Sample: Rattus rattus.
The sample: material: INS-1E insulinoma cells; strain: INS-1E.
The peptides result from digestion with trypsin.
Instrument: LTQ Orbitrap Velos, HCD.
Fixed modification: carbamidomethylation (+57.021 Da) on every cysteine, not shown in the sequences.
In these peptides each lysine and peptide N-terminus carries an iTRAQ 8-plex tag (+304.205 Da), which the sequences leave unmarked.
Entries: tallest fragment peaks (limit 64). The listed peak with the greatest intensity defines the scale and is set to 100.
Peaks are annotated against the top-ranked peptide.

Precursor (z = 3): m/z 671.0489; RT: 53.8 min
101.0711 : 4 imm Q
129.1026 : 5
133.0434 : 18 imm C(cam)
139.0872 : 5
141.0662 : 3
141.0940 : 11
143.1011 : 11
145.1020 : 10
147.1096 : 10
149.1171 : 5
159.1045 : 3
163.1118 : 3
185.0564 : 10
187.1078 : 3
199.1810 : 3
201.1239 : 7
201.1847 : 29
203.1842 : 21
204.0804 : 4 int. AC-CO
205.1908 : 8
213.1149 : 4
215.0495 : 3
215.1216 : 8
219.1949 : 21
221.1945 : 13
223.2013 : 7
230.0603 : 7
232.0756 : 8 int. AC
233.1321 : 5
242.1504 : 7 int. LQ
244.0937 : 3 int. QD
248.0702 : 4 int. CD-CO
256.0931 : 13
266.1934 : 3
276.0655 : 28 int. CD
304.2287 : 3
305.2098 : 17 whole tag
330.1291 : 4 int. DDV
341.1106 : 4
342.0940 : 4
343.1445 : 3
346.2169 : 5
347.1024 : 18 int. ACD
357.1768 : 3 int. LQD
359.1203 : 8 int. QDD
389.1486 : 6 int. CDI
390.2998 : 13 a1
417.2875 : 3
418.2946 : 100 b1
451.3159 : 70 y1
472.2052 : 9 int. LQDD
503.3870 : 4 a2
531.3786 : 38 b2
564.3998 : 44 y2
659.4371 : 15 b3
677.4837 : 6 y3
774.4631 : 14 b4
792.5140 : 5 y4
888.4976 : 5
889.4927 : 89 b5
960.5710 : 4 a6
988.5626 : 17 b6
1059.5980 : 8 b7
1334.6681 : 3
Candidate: ILQDDVACDIIK 99%
Calculated mass: 2010.1281 Da; Cleavages seen: 11 of 11; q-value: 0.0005; From protein: KRR1 small subunit processome component (Krr1, A6IGI0); Protein positions: 134-145; Precursor neutral mass: 2010.125 Da; Residues the ladder does not order: none